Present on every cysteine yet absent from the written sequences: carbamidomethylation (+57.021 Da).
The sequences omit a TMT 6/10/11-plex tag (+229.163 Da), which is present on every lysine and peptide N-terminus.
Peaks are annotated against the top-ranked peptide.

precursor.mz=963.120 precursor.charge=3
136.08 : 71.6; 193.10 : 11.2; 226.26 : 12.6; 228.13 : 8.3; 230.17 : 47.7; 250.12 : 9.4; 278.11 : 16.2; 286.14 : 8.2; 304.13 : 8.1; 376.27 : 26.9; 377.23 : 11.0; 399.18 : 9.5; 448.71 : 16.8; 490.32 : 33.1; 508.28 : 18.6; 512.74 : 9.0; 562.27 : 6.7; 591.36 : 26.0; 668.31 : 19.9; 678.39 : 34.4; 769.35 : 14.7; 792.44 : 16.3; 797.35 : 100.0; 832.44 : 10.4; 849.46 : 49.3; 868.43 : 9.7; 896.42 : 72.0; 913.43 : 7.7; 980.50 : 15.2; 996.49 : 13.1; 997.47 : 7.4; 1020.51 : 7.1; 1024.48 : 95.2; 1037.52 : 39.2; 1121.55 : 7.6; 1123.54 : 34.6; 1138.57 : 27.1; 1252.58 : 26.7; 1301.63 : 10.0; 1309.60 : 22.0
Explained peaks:
y1 376.27
y2 490.32
y3 591.36
y4 678.39
y5 792.44
y6 849.46
y7 980.50
y8 1037.52
y9 1138.57
y10 1301.63
b2 508.28
b3 668.31
b4 797.35
b5 896.42
b6 1024.48
b7 1123.54
b8 1252.58
b9 1309.60
y6-NH3 832.44
a4 769.35
a5 868.43
a6 996.49
internal VQ 228.13
internal YN-CO 250.12
internal YN 278.11
internal VEG 286.14
Imm-Y 136.08
cleaved tag 230.17
ID: FMCEVQVEGYNYTGMGNSTNK (0.99)
Modifications: only the fixed ones
Bonds covered: 18 of 20
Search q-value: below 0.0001
Protein match: ATP-dependent RNA helicase A (DHX9, Q08211)
Residues: 34-54
Measured neutral mass: 2886.338 Da

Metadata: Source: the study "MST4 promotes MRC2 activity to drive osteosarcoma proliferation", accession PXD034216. organism=Homo sapiens. Sample details: strain: SaOS-2; material: osteosarcoma cells; tmt mix: MST4 overexpression and empty vector control, three replicates each. The enzyme used for digestion was trypsin. Spectra were recorded on Orbitrap Fusion using HCD fragmentation.